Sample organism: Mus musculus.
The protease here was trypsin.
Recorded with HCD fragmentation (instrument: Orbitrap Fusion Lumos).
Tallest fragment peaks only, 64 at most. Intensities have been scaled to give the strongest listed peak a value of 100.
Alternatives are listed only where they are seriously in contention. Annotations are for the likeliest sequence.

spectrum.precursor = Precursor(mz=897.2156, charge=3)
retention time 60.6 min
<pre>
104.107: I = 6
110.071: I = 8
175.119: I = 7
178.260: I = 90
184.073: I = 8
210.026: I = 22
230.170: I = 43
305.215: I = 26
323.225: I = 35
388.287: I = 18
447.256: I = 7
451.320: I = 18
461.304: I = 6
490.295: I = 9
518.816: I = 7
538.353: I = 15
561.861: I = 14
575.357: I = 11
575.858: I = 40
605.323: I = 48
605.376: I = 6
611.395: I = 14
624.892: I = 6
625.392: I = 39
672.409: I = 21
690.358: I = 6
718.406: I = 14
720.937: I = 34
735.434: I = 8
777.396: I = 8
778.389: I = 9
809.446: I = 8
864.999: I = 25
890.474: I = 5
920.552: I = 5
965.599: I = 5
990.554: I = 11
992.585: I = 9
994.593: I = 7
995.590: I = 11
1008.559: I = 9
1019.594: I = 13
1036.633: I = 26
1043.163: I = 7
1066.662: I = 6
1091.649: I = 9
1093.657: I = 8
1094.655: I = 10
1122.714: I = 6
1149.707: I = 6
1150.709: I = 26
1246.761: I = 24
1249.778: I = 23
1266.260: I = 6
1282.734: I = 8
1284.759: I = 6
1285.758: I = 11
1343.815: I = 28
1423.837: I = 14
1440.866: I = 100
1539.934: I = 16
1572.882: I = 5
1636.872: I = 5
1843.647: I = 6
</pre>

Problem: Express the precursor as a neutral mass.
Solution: 2688.625 Da; that is (m/z − 1.00728) times 3.

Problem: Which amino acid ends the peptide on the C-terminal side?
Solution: Lysine, written K.

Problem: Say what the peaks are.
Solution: 451.320 [y1 +K(tmtpro)] | 1036.633 [y6] | 518.816 [y6++] | 1149.707 [y7 +L] | 575.357 [y7++] | 1246.761 [y8 +P] | 1343.815 [y9 +P] | 672.409 [y9++] | 1440.866 [y10 +P] | 720.937 [y10++] | 1539.934 [y11 +V] | 1043.163 [y13++ +IK(tmtpro)] | 490.295 [b2 +(tmtpro)-GQ] | 605.323 [b3 +D] | 718.406 [b4 +I] | 1150.709 [b5 +K(tmtpro)] | 575.858 [b5++] | 1249.778 [b6 +V] | 625.392 [b6++] | 1019.594 [y6-NH3] | 1423.837 [y10-NH3] | 1122.714 [a5] | 305.215 [intact tag]

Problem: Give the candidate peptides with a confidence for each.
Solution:
#1 (tmtpro)-GQDIK(tmtpro)VPPPLPQFGRK(tmtpro) 0.99

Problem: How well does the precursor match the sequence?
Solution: From the calculated m/z, 897.2160, an error of -0.4 ppm follows.